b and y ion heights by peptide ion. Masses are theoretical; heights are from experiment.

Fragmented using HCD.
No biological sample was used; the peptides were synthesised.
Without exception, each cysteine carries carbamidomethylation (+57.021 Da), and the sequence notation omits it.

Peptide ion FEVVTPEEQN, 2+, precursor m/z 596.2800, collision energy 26
133.061   70% = y1
261.119   14% = y2
277.118   47% = b2
376.187   54% = b3
475.255   17% = b4
576.303   28% = b5
616.257   100% = y5
717.305   38% = y6
802.398   9% = b7

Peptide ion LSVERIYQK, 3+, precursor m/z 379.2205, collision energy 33
147.113   100% = y1
201.123   26% = b2
275.171   14% = y2
354.214   7% = y5++
418.735   5% = y6++
438.235   13% = y3
468.269   33% = y7++
511.785   65% = y8++
585.336   70% = b5
707.420   15% = y5
836.462   76% = y6
935.531   5% = y7

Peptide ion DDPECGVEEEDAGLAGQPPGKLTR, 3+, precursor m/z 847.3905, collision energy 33
175.119   4% = y1
231.061   4% = b2
276.167   3% = y2
328.114   5% = b3
336.214   6% = y6++
384.740   26% = y7++
389.251   4% = y3
457.157   5% = b4
477.280   1% = y9++
512.799   3% = y10++
517.346   2% = y4
574.367   5% = y5
597.851   2% = y12++
617.187   2% = b5
633.370   2% = y13++
671.420   19% = y6
674.209   2% = b6
768.473   100% = y7
773.277   4% = b7
819.926   2% = y16++
884.447   3% = y17++
896.531   5% = y8
953.553   26% = y9
962.492   3% = y19++
1024.590   22% = y10
1042.507   3% = y20++
1137.674   4% = y11
1194.695   9% = y12
1265.732   4% = y13
1380.759   3% = y14
1509.802   2% = y15

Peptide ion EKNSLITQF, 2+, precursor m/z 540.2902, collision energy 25
166.086   82% = y1
230.114   97% = b4++
258.145   4% = b2
294.145   60% = y2
343.198   10% = b6++
372.188   5% = b3
393.721   4% = b7++
395.193   100% = y3
457.751   13% = b8++
459.220   5% = b4
508.277   21% = y4
572.304   23% = b5
621.361   8% = y5
685.388   73% = b6
786.436   39% = b7
822.436   3% = y7
914.494   42% = b8
950.531   2% = y8

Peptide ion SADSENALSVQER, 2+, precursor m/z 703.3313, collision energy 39
159.076   46% = b2
175.119   47% = y1
274.103   34% = b3
304.162   13% = y2
361.135   9% = b4
432.220   27% = y3
490.178   3% = b5
531.289   24% = y4
604.221   2% = b6
618.321   100% = y5
675.258   5% = b7
731.405   73% = y6
802.442   48% = y7
916.485   52% = y8
1045.527   16% = y9
1132.559   17% = y10
1247.586   10% = y11

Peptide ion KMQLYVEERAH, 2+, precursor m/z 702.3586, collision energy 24
156.077   70% = y1
227.114   20% = y2
260.143   20% = b2
383.215   20% = y3
388.201   30% = b3
501.285   40% = b4
512.258   50% = y4
572.791   50% = y9++
624.824   20% = b10++
638.311   70% = y10++
641.300   60% = y5
664.349   30% = b5
740.369   90% = y6
763.417   20% = b6
892.460   20% = b7
903.432   100% = y7
1016.516   50% = y8
1144.575   40% = y9
1248.641   10% = b10
1275.615   20% = y10

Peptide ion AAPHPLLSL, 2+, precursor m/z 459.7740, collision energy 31
110.071   4% = imm H
132.102   85% = y1
143.081   24% = b2
219.134   100% = y2
240.134   2% = b3
294.169   3% = b6++
332.218   3% = y3
377.193   51% = b4
474.246   8% = b5
542.355   27% = y5
587.330   52% = b6
700.414   52% = b7
776.466   18% = y7
787.446   25% = b8

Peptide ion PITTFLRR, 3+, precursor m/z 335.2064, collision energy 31
175.119   35% = y1
211.144   5% = b2
296.190   7% = y4++
331.220   2% = y2
346.714   18% = y5++
397.238   100% = y6++
444.304   4% = y3
453.780   78% = y7++
591.373   8% = y4
692.420   7% = y5
793.468   5% = y6

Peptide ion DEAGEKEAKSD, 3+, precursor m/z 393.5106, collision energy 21
134.045   3% = y1
221.077   4% = y2
245.077   21% = b2
275.129   2% = y5++
316.114   2% = b3
339.177   2% = y6++
349.172   2% = y3
403.698   2% = y7++
420.209   4% = y4
432.209   29% = y8++
467.727   100% = y9++
523.243   7% = b10++
532.249   7% = y10++
549.251   8% = y5
677.346   2% = y6

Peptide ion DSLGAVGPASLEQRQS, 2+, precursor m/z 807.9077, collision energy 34
203.066   7% = b2
234.108   1% = y2
316.150   5% = b3
373.172   23% = b4
390.210   7% = y3
444.209   30% = b5
508.262   10% = y9++
518.268   19% = y4
536.773   6% = y10++
543.277   5% = b6
586.307   2% = y11++
600.299   2% = b7
647.311   12% = y5
760.395   9% = y6
847.427   16% = y7
918.464   6% = y8
1015.517   46% = y9
1072.538   100% = y10
1171.607   25% = y11
1242.644   4% = y12
1299.665   7% = y13

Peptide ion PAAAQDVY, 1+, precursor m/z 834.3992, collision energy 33
169.097   41% = b2
182.081   6% = y1
240.134   99% = b3
281.150   3% = y2
311.171   62% = b4
396.177   2% = y3
439.230   36% = b5
524.235   5% = y4
554.257   100% = b6
653.325   16% = b7

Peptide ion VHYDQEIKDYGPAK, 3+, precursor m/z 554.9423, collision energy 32
147.113   32% = y1
218.150   8% = y2
237.135   92% = b2
315.203   16% = y3
322.145   1% = b5++
372.224   20% = y4
389.708   11% = y7++
400.198   14% = b3
446.250   19% = y8++
515.225   20% = b4
535.287   49% = y5
564.770   7% = b9++
574.801   19% = y10++
632.314   35% = y11++
643.283   14% = b5
650.314   54% = y6
674.812   8% = b11++
713.846   100% = y12++
772.326   28% = b6
778.409   47% = y7
782.376   16% = y13++
885.410   11% = b7
891.493   16% = y8
1020.536   9% = y9
1148.595   3% = y10
1263.622   4% = y11

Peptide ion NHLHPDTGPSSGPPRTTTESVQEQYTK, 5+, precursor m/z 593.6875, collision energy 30
147.113   34% = y1
248.160   19% = y2
252.109   13% = b2
357.670   10% = b6++
365.193   7% = b3
398.695   8% = y6++
411.224   25% = y3
436.704   21% = b8++
485.230   10% = b9++
491.746   8% = y8++
502.252   54% = b4
528.747   23% = b10++
539.282   26% = y4
572.263   8% = b11++
584.952   9% = b17+++
588.964   11% = y15+++
600.773   24% = b12++
668.325   67% = y5
690.659   11% = b20+++
714.332   9% = b6
796.384   100% = y6
872.401   20% = b8
895.452   11% = y7
927.448   22% = b18++
991.969   29% = b19++
1035.485   10% = b20++